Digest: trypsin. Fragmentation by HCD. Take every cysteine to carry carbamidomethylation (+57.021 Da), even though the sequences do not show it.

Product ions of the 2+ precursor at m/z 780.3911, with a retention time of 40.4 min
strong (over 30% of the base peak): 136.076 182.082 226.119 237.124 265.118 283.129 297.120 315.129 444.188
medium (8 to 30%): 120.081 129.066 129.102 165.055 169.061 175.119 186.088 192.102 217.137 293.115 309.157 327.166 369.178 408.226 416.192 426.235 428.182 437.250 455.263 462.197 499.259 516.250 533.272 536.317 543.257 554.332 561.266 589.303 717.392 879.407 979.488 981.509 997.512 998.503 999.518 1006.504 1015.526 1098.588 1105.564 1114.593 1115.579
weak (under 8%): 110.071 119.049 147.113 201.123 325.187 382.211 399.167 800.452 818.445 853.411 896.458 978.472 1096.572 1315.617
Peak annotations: 182.082 [y1], 283.129 [y2], 999.518 [y8], 1098.588 [y9], 315.129 [b3], 462.197 [b4], 561.266 [b5], 1015.526 [b9], 1114.593 [b10], 265.118 [y2-H2O], 428.182 [y3-H2O], 853.411 [y7-H2O], 981.509 [y8-H2O], 169.061 [b2-H2O], 297.120 [b3-H2O], 444.188 [b4-H2O], 543.257 [b5-H2O], 896.458 [b8-H2O], 997.512 [b9-H2O], 998.503 [b9-NH3], 499.259 [b9-H2O^2], 1096.572 [b10-H2O], 533.272 [a5], 186.088 [int GQ], 201.123 [int TV], 226.119 [int PQ], 309.157 [int PQT-H2O], 327.166 [int PQT], 426.235 [int PQTV], 455.263 [int KPQT], 589.303 [int PQTVY], 120.081 [imm. F], 136.076 [imm. Y]
What it could be: {"EGQFVKPQTVYTY": "99%"}
Mods: none | Calculated mass: 1558.7668 Da | Error: +0.6 ppm | Explained intensity: 67% | Cleavages seen: 7 of 12 | Specificity: one end was not made by the enzyme